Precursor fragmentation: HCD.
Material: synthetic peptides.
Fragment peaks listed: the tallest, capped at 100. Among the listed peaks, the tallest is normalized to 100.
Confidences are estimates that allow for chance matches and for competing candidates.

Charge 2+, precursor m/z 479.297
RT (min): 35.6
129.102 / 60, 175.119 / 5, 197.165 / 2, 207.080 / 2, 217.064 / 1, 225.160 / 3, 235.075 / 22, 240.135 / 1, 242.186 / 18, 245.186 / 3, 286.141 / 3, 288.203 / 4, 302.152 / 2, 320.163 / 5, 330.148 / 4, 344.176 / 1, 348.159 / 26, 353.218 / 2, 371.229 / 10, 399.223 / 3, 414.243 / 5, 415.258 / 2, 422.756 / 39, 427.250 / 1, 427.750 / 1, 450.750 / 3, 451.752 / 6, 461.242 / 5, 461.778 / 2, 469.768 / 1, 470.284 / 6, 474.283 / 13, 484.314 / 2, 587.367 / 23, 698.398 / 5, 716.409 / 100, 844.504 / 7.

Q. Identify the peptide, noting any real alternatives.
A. LKELWLR [secure, 99%]

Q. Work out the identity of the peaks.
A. {"y1+": 175.119, "b2-NH3+": 225.160, "b2+": 242.186, "y2+": 288.203, "b3-H2O+": 353.218, "b3+": 371.229, "y6-NH3++": 414.243, "y6++": 422.756, "y3+": 474.283, "b4+": 484.314, "y4+": 587.367, "y5-H2O+": 698.398, "y5+": 716.409, "y6+": 844.504}

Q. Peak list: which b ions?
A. b2, b3 and b4.

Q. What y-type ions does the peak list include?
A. y1, y2, y3, y4, y5 and y6.

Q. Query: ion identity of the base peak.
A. The ion at m/z 716.409 is y5+, corresponding to the last 5 residues (ELWLR), charge 1+.

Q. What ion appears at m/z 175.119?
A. That's y1+ at m/z 175.119, in other words the last residue (R), charge 1+.